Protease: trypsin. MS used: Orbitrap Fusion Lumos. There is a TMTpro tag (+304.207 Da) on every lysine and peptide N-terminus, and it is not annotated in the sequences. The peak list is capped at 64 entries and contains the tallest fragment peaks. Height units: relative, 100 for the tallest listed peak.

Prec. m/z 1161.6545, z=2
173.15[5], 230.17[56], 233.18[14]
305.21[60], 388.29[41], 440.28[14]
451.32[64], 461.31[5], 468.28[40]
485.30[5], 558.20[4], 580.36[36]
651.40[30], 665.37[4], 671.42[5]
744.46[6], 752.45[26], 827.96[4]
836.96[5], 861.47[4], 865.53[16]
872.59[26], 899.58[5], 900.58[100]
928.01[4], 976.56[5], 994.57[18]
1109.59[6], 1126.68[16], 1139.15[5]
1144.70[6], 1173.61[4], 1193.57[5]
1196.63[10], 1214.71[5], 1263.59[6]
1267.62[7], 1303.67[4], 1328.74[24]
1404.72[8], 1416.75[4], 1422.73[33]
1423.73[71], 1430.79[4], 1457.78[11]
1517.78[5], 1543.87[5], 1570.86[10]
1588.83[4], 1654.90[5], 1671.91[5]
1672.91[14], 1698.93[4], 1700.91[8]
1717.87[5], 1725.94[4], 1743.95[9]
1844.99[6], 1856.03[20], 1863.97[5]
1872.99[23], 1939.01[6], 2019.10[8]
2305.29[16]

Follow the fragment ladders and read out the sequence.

The precursor appears at m/z 1161.6545 with charge 2+; its neutral mass is 2321.294 Da.

In the y series, reading runs from the C-terminus and begins at water plus a proton (19.018):
y1 451.32: +432.30 = K(+304.21)
y2 580.36: +129.04 = E
y3 651.40: +71.04 = A
y4 752.45: +101.05 = T
y5 865.53: +113.08 = L/I
y6 994.57: +129.04 = E
y7 1109.59: +115.02 = D
y8 1196.63: +87.04 = S
y10 1422.73: +226.10 = possibly E + P (order not shown)
Gap from the last y ion to MH+: 899.57 = possibly K(+304.21) + Y, after taking off the terminal +304.21 (order not shown)

b series | from N-terminus | start H+ (1.007):
b1 468.28: +467.27 = Y with the terminal +304.21
b2 900.58: +432.30 = K(+304.21)
b4 1126.68: +226.10 = possibly E + P (order not shown)
b6 1328.74: +202.06 = possibly A + M, or C + V, or D + S (order not shown)
b7 1457.78: +129.04 = E
b8 1570.86: +113.08 = L/I
b9 1671.91: +101.05 = T
Step from the final b ion to the whole peptide (MH+ - H2O): 632.38 = an unassigned stretch

Sequence with mass gaps: YK<226.10>SDELTAEK. Read L as L or I.

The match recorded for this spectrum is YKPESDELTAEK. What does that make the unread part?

- PE: calculated 226.095, observed 226.10
Peptide mass: 2321.294 Da (calculated).

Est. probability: 0.99
What each peak is:
y(1)	451.32
y(2)	580.36
y(3)	651.40
y(4)	752.45
y(5)	865.53
y(6)	994.57
y(7)	1109.59
y(8)	1196.63
y(10)	1422.73
y(11)++	928.01
b(1)	468.28
b(2)	900.58
b(4)	1126.68
b(6)	1328.74
b(7)	1457.78
b(8)	1570.86
b(9)	1671.91
y(6)-H2O	976.56
y(10)-H2O	1404.72
a(1)	440.28
a(2)	872.59
int. PESDE	558.20
tag ion	305.21